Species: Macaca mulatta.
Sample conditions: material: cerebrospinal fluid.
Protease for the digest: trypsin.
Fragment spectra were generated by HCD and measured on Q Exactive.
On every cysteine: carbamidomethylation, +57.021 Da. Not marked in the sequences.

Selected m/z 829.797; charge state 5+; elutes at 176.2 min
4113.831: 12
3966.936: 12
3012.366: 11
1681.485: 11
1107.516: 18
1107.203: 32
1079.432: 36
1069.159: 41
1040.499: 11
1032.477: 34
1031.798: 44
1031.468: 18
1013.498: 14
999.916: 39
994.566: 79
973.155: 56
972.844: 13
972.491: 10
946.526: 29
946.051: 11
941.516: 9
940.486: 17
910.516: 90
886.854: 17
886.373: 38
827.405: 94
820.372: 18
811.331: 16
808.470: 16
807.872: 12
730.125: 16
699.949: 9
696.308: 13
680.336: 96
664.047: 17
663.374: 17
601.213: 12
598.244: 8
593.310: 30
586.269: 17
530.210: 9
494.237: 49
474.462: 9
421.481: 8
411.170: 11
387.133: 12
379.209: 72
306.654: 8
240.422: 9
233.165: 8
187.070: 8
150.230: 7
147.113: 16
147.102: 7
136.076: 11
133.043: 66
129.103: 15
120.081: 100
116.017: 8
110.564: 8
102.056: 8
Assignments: 379.209: y3 +GFR; 494.237: y4 +D; 593.310: y5 +V; 680.336: y6 +S; 827.405: y7 +F; 940.486: y8 +I; 808.470: y14²⁺; 910.516: y16²⁺ +GF; 946.051: y17²⁺ +A; 994.566: y18²⁺ +P; 663.374: y18³⁺; 187.070: b2 +GE; 411.170: b4 +SH; 696.308: b6 +WV; 811.331: b7 +D; 601.213: b10²⁺ +DDC; 886.373: b15²⁺; 1079.432: b18²⁺ +PEC; 1031.468: b27³⁺; 1069.159: b28³⁺ +I; 387.133: internal-PEC; 102.056: E immonium; 120.081: F immonium; 133.043: C(cam) immonium; 1031.798: b27³⁺ M+1
Assignment: GESHWVDDDCEEIKAPECPAGFVRPPLIIFSVDGFR (90%)
Monoisotopic mass: 4143.9459 Da
Share of listed intensity explained: 65%
Cleavages seen: 17 of 35
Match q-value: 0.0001
Protein's organism: Macaca mulatta
Observed mass: 4143.949 Da
Order not fixed by the main ion series: G1-E2, S3-H4, W5-V6, D8-C10, E11-A15, P16-C18, G21-F22, V23-L27, G34-R36